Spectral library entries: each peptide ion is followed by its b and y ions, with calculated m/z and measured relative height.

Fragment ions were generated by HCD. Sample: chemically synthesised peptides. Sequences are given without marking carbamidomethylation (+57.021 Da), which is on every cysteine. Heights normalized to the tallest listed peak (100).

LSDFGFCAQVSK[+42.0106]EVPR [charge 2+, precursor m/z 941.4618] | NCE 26
(175.119 8) [y1]
(201.123 6) [b2]
(272.172 97) [y2]
(316.150 32) [b3]
(371.240 30) [y3]
(463.219 6) [b4]
(500.283 22) [y4]
(520.240 12) [b5]
(608.311 6) [y10++]
(667.309 19) [b6]
(670.388 23) [y5]
(681.845 6) [y11++]
(757.420 100) [y6]
(783.890 11) [y13++]
(827.339 10) [b7]
(841.404 2) [y14++]
(856.489 61) [y7]
(898.376 8) [b8]
(984.547 53) [y8]
(1026.435 9) [b9]
(1055.584 74) [y9]
(1125.503 12) [b10]
(1212.535 2) [b11]
(1215.615 97) [y10]
(1362.683 25) [y11]
(1419.705 49) [y12]
(1511.683 2) [b13]
(1566.773 2) [y13]
(1610.752 6) [b14]

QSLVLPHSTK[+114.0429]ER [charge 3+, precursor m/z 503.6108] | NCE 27
(175.119 3) [y1]
(216.098 5) [b2]
(304.162 1) [y2]
(329.182 2) [b3]
(436.223 44) [y6++]
(482.267 1) [b9++]
(484.749 100) [y7++]
(541.291 70) [y8++]
(546.299 3) [y3]
(590.825 29) [y9++]
(647.367 21) [y10++]
(690.883 10) [y11++]
(734.379 32) [y5]
(871.438 9) [y6]
(968.491 16) [y7]
(1081.575 1) [y8]

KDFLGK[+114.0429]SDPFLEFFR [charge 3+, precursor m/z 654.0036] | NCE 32
(175.119 14) [y1]
(244.129 12) [b2]
(322.187 6) [y2]
(391.198 11) [b3]
(469.256 31) [y3]
(478.255 55) [y7++]
(503.254 9) [b8++]
(504.282 19) [b4]
(561.303 7) [b5]
(598.298 71) [y4]
(625.314 11) [b10++]
(711.382 100) [y5]
(803.441 10) [b6]
(858.451 52) [y6]
(890.473 6) [b7]
(955.504 97) [y7]
(1005.500 47) [b8]
(1070.531 9) [y8]
(1157.563 20) [y9]

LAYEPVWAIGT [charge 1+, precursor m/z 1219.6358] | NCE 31
(185.128 22) [b2]
(290.171 21) [y3]
(348.192 51) [b3]
(477.234 76) [b4]
(547.287 28) [y5]
(574.287 47) [b5]
(673.356 65) [b6]
(743.409 43) [y7]
(859.435 67) [b7]
(930.472 100) [b8]
(1043.556 31) [b9]

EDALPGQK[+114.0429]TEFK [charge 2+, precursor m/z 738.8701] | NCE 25
(147.113 2) [y1]
(245.077 6) [b2]
(294.181 4) [y2]
(316.114 53) [b3]
(429.198 12) [b4]
(524.271 2) [y4]
(524.775 78) [y8++]
(581.317 10) [y9++]
(616.835 3) [y10++]
(766.409 3) [y5]
(894.468 1) [y6]
(951.489 5) [y7]
(1048.542 100) [y8]
(1161.626 2) [y9]

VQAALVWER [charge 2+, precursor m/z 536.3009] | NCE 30
(175.119 8) [y1]
(228.134 38) [b2]
(299.171 12) [b3]
(304.162 2) [y2]
(370.208 4) [b4]
(490.241 13) [y3]
(589.309 17) [y4]
(702.393 19) [y5]
(773.430 27) [y6]
(844.468 100) [y7]
(972.526 5) [y8]

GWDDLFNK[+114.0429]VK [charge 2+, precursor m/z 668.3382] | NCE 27
(147.113 20) [y1]
(244.108 67) [b2]
(246.181 10) [y2]
(359.135 19) [b3]
(474.162 19) [b4]
(488.319 10) [y3]
(545.751 2) [b8++]
(546.788 7) [y8++]
(587.246 14) [b5]
(602.362 35) [y4]
(639.828 12) [y9++]
(734.314 5) [b6]
(749.430 82) [y5]
(862.515 27) [y6]
(977.541 41) [y7]
(1090.495 9) [b8]
(1092.568 100) [y8]
(1189.564 17) [b9]

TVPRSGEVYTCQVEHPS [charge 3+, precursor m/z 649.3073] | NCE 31
(106.050 1) [y1]
(201.123 40) [b2]
(203.103 56) [y2]
(299.669 2) [b6++]
(340.162 29) [y3]
(364.190 2) [b7++]
(413.725 3) [b8++]
(428.685 13) [y7++]
(454.277 1) [b4]
(469.204 20) [y4]
(479.208 10) [y8++]
(495.256 3) [b9++]
(545.780 2) [b10++]
(560.740 3) [y9++]
(568.273 23) [y5]
(598.331 4) [b6]
(625.795 2) [b11++]
(689.825 1) [b12++]
(696.331 21) [y6]
(727.373 38) [b7]
(739.359 2) [b13++]
(826.442 62) [b8]
(856.362 35) [y7]
(873.399 100) [y15++]
(957.409 32) [y8]
(989.505 26) [b9]
(1090.553 9) [b10]
(1120.473 8) [y9]
(1250.583 2) [b11]
(1378.642 2) [b12]

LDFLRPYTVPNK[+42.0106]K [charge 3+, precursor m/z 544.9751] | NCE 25
(229.118 16) [b2]
(264.661 15) [y4++]
(314.195 2) [y5++]
(317.218 2) [y2]
(323.190 1) [b5++]
(376.187 3) [b3]
(431.261 2) [y3]
(494.777 8) [y8++]
(503.771 9) [b8++]
(528.314 52) [y4]
(553.306 4) [b9++]
(572.827 8) [y9++]
(627.382 4) [y5]
(629.369 19) [y10++]
(645.372 3) [b5]
(702.904 100) [y11++]
(728.430 2) [y6]
(760.417 69) [y12++]
(905.488 2) [b7]
(988.546 9) [y8]
(1006.536 14) [b8]
(1105.604 5) [b9]

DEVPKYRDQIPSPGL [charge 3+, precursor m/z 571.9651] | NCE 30
(132.102 52) [y1]
(189.123 15) [y2]
(245.077 69) [b2]
(286.176 100) [y3]
(344.145 14) [b3]
(373.208 4) [y4]
(470.261 8) [y5]
(502.246 3) [b8++]
(566.275 11) [b9++]
(622.817 25) [b10++]
(671.344 8) [b11++]
(685.875 6) [y12++]
(714.859 54) [b12++]
(735.409 5) [y13++]
(791.897 22) [b14++]
(826.430 13) [y8]
(1244.627 8) [b10]

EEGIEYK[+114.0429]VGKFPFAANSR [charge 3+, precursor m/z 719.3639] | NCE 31
(175.119 3) [y1]
(259.092 11) [b2]
(262.151 2) [y2]
(316.114 11) [b3]
(376.194 3) [y3]
(381.698 30) [y7++]
(429.198 3) [b4]
(447.231 10) [y4]
(455.233 10) [y8++]
(518.268 20) [y5]
(519.280 6) [y9++]
(547.791 5) [y10++]
(597.325 5) [y11++]
(665.337 19) [y6]
(718.394 21) [y12++]
(762.389 100) [y7]
(799.926 34) [y13++]
(855.430 10) [b14++]
(864.447 46) [y14++]
(909.458 28) [y8]
(920.989 4) [y15++]
(949.500 36) [y16++]
(963.442 2) [b7]
(1014.021 3) [y17++]
(1037.553 3) [y9]
(1062.510 2) [b8]
(1094.574 17) [y10]
(1193.643 7) [y11]

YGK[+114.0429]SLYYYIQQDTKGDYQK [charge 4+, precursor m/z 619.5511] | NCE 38
(147.113 70) [y1]
(221.092 13) [b2]
(275.171 18) [y2]
(420.217 16) [y7++]
(438.235 49) [y3]
(463.230 34) [b3]
(550.262 19) [b4]
(605.789 15) [y10++]
(610.283 71) [y5]
(662.331 41) [y11++]
(663.346 59) [b5]
(738.378 34) [y6]
(743.862 15) [y12++]
(825.394 17) [y13++]
(826.409 100) [b6]
(839.426 55) [y7]
(954.453 56) [y8]
(989.473 18) [b7]
(1082.511 40) [y9]
(1210.570 25) [y10]

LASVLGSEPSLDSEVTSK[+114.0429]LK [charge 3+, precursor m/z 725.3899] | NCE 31
(147.113 9) [y1]
(185.128 28) [b2]
(260.197 9) [y2]
(272.160 15) [b3]
(371.229 17) [b4]
(484.313 7) [b5]
(502.335 8) [y3]
(541.334 2) [b6]
(560.796 2) [y9++]
(589.367 19) [y4]
(617.338 3) [y10++]
(690.414 50) [y5]
(709.380 100) [y12++]
(757.409 4) [b8]
(773.902 7) [y13++]
(789.483 31) [y6]
(817.418 5) [y14++]
(845.928 22) [y15++]
(854.462 3) [b9]
(902.470 35) [y16++]
(918.525 12) [y7]
(941.494 3) [b10]
(952.005 4) [y17++]
(995.521 8) [y18++]
(1005.557 21) [y8]
(1031.039 2) [y19++]
(1120.584 27) [y9]
(1233.668 6) [y10]
(1320.701 5) [y11]
(1385.679 2) [b14]
(1417.753 25) [y12]

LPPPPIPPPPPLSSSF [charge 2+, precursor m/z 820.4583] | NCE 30
(166.086 13) [y1]
(211.144 23) [b2]
(253.118 20) [y2]
(308.197 18) [b3]
(405.250 100) [b4]
(502.302 83) [b5]
(615.386 50) [b6]
(734.372 11) [y7]
(809.492 10) [b8]
(831.425 26) [y8]
(906.545 13) [b9]
(928.477 10) [y9]
(1003.598 11) [b10]
(1025.530 23) [y10]
(1213.734 13) [b12]